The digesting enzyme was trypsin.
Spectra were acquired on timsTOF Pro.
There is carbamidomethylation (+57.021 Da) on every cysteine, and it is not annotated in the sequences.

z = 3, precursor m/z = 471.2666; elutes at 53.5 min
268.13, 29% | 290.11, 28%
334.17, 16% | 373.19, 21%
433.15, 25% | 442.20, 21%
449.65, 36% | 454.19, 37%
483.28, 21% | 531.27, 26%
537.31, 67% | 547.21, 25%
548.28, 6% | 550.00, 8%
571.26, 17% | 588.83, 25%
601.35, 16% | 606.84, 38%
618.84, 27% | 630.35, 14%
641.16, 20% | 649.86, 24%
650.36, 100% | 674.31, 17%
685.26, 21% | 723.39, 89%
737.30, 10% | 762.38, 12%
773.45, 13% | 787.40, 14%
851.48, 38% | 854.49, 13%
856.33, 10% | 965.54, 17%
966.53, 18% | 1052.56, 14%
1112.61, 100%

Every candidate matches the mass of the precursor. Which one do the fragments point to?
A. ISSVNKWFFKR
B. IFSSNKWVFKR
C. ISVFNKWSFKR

Option C, ISVFNKWSFKR. Tally of matched b and y ions: 1 for A, 1 for B and 7 for C.

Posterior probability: 0.99
Annotated peaks: y7++ 483.28, y4+ 537.31, y8-NH3++ 548.28, y10++ 649.86, y5+ 723.39, y6+ 851.48, y7+ 965.54, y7+ isotope 966.53, y8+ 1112.61